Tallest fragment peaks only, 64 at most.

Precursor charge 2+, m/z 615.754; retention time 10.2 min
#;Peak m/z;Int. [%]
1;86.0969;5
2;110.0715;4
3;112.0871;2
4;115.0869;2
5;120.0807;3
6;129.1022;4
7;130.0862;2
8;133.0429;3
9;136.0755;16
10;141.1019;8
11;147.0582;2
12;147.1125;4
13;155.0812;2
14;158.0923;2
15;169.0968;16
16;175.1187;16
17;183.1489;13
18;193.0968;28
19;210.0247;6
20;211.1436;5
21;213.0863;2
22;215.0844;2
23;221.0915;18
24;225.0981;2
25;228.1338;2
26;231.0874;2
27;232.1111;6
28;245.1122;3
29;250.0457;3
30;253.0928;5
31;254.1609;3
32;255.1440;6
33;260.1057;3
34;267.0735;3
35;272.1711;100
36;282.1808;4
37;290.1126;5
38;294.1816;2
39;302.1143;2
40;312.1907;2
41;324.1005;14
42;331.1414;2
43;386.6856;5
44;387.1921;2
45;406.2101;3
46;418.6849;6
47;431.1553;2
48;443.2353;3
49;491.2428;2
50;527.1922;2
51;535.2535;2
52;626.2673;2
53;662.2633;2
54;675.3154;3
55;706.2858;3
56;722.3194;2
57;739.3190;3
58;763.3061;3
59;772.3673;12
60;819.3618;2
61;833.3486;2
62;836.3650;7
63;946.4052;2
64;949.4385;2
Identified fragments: y1 +K at 147.1125; y3 +C(cam)V at 406.2101; y4 +E at 535.2535; y7 +P(ox)GM at 836.3650; y7 2+ at 418.6849; b2 +YC(cam) at 324.1005; y1-H2O at 129.1022; y1-NH3 at 130.0862; y6-NH3 at 706.2858; immonium C(cam) at 133.0429; immonium Y at 136.0755
First choice: YC(cam)AP(ox)GMEC(cam)VK (prob. 0.55); YC(cam)APGM(ox)EC(cam)VK (prob. 0.35)
Protein: Insulin-like growth factor-binding protein 7 (IGFBP7, Q16270)
Organism: Homo sapiens
Neutral mass: 1229.493 Da

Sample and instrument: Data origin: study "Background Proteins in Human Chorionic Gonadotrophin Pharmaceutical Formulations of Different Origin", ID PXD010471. Sample: Homo sapiens. Proteolytic enzyme: trypsin. Fragmentation by HCD; spectra measured on Q Exactive.